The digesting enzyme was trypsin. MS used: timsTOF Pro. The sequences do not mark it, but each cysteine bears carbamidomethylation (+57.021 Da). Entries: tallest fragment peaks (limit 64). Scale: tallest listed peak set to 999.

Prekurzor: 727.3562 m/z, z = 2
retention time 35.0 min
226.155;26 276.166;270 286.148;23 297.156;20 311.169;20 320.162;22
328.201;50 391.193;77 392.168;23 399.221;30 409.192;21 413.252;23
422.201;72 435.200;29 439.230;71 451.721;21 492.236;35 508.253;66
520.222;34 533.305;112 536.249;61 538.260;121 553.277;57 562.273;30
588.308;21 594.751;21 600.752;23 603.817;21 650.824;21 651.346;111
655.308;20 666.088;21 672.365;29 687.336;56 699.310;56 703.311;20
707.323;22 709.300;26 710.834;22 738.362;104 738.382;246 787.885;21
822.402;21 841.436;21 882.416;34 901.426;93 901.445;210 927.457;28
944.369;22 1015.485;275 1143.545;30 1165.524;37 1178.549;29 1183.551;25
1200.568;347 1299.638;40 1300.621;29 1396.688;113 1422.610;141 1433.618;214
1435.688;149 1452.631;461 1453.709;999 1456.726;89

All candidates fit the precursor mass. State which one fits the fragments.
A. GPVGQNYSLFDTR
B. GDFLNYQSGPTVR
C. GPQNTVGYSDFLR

GPVGQNYSLFDTR, listed as A. b and y ion matches: 16 for A, 1 for B and 2 for C.

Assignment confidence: 99%
Annotation:
y2 +TR: 276.166
y3 +D: 391.193
y4 +F: 538.260
y5 +L: 651.346
y6 +S: 738.382
y7 +Y: 901.445
y8 +N: 1015.485
y8^2: 508.253
y9 +Q: 1143.545
y10 +G: 1200.568
y11 +V: 1299.638
y12 +P: 1396.688
b4: 311.169
b5 +Q: 439.230
b6 +N: 553.277
b11: 1178.549
y10-17: 1183.551
b5-17: 422.201
b6-17: 536.249
b7-17: 699.310
a3: 226.155
p: 1453.709